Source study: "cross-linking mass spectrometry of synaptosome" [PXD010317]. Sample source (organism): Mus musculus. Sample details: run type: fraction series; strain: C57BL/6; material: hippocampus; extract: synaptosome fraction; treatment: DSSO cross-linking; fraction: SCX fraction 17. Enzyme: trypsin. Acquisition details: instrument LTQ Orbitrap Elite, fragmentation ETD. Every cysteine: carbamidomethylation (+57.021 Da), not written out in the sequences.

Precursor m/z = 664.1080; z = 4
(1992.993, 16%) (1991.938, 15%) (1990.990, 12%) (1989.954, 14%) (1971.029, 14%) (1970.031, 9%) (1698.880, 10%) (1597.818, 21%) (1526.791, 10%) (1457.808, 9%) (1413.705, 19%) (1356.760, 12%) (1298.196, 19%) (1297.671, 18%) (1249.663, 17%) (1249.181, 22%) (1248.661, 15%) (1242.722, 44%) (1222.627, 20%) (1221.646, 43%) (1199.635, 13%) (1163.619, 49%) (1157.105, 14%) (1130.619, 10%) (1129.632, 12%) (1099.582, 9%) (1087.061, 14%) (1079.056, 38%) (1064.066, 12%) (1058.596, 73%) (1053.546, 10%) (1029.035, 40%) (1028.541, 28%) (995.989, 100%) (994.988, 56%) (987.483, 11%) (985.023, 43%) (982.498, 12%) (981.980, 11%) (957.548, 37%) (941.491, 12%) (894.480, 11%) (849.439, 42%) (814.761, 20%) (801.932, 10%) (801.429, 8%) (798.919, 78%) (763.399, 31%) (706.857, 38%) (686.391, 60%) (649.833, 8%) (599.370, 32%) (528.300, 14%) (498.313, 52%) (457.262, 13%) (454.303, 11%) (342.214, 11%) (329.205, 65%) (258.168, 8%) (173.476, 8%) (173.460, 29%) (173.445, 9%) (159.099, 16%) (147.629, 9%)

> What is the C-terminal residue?
Arginine, written R.

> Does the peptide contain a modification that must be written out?
No modifications to list.

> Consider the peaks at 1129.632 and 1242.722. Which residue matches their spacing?
The peaks are 113.090 apart, matching leucine or isoleucine (L/I) with residue mass 113.084.

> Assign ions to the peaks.
159.099 = z1 +R; 258.168 = z2 +V; 329.205 = z3 +A; 457.262 = z4 +Q; 528.300 = z5 +A; 649.833 = z14²⁺; 706.857 = z15²⁺ +N; 763.399 = z16²⁺ +L; 798.919 = z17²⁺ +A; 849.439 = z18²⁺ +T; 941.491 = z20²⁺ +IA; 985.023 = z21²⁺ +S; 1028.541 = z22²⁺ +S; 1079.056 = z23²⁺ +T; 1157.105 = z24²⁺ +R; 342.214 = c3 +VPQ; 498.313 = c4 +R; 599.370 = c5 +T; 686.391 = c6 +S; 957.548 = c9 +SIA; 1058.596 = c10 +T; 1129.632 = c11 +A; 1242.722 = c12 +L; 1356.760 = c13 +N; 1457.808 = c14 +T; 801.429 = c16²⁺ +SG; 1064.066 = c22²⁺; 1099.582 = c23²⁺ +A; 1163.619 = c24²⁺ +Q; 1248.661 = c26²⁺ +AV; 1526.791 = z16+H; 1698.880 = z18+H; 1970.031 = z21+H; 801.932 = c16²⁺ 13C; 1029.035 = z22²⁺ 13C; 1971.029 = z21+H 13C

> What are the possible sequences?
- VPQRTSSIATALNTSGAGGSRPAQAVR (99%)

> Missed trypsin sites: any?
1 in total, after R4.